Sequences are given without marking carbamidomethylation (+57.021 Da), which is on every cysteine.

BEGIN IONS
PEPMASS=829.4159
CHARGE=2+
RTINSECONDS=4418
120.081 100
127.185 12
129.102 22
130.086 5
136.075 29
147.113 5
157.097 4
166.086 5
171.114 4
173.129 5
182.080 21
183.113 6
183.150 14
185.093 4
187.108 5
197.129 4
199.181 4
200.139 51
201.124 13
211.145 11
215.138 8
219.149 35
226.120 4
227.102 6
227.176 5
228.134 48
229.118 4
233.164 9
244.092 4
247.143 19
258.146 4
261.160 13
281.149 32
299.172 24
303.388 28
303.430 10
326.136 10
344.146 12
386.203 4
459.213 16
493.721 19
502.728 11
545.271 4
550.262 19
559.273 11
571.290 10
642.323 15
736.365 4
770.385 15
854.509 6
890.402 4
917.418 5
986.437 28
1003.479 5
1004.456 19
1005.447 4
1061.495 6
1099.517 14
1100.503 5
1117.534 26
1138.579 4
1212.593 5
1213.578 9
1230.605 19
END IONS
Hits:
1) NIASGGAAGAM(ox)SLLFVY - 99%
Mods: oxidation on M11; Elemental formula: C74H116N18O23S; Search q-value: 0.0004; Cleavage: one end was not made by the enzyme
Peak labels: 120.081 = immonium F, 136.075 = immonium Y, 173.129 = int(SL-CO), 182.080 = y1, 183.113 = int(SL-H2O), 199.181 = int(LL-CO), 200.139 = a2, 201.124 = int(SL), 219.149 = int(FV-CO), 227.176 = int(LL), 228.134 = b2, 233.164 = int(LF-CO), 247.143 = int(FV), 261.160 = int(LF), 281.149 = y2, 299.172 = b3, 386.203 = b4, 571.290 = b7, 642.323 = b8, 770.385 = b10, 917.418 = b11, 986.437 = b12-H2O, 1004.456 = b12, 1099.517 = b13-H2O, 1100.503 = b13-NH3, 1117.534 = b13, 1212.593 = b14-H2O, 1213.578 = b14-NH3, 1230.605 = b14

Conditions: Digestion enzyme: trypsin. MS2 fragmentation method: HCD.